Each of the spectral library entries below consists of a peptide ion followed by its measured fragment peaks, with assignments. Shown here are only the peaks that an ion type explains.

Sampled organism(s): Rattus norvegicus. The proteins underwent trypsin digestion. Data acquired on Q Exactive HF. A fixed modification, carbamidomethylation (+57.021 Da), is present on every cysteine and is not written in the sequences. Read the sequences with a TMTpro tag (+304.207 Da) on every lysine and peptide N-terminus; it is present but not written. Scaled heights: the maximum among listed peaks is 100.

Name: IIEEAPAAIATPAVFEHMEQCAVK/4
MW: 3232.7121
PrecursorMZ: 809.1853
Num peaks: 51
110.071 3 imm H
120.081 2 imm F
141.102 9 internal AP-CO
157.133 2 internal AI-CO
169.097 19 internal AP
185.128 3 internal AI
240.134 20 internal APA
259.092 2 internal EE
268.166 4 internal PAV
305.214 3 cleaved tag
311.172 2 internal APAA
353.218 3 internal PAAI
390.303 2 a1
418.298 9 b1
424.255 2 internal PAAIA
451.320 24 y1
531.382 10 b2
544.276 2 internal PAVFE
550.388 10 y2
621.425 8 y3
660.425 16 b3
681.336 5 internal PAVFEH
761.473 3 a4
781.456 9 y4
789.468 44 b4
832.510 3 a5
842.494 10 b5-H2O
860.504 100 b5
892.488 2 y5-NH3
909.515 6 y5
957.557 11 b6
1028.595 21 b7
1038.557 12 y6
1099.632 28 b8
1169.600 11 y7
1212.716 3 b9
1306.657 17 y8
1435.700 6 y9
1582.767 12 y10
1681.837 6 y11
1752.872 4 y12
1831.908 5 y13-H2O
1849.925 47 y13
1932.959 4 y14-H2O
1950.973 17 y14
2004.000 8 y15-H2O
2022.010 15 y15
2117.086 2 y16-H2O
2135.096 6 y16
2188.124 2 y17-H2O
2206.131 4 y17
Confidence in the match: very high, 99%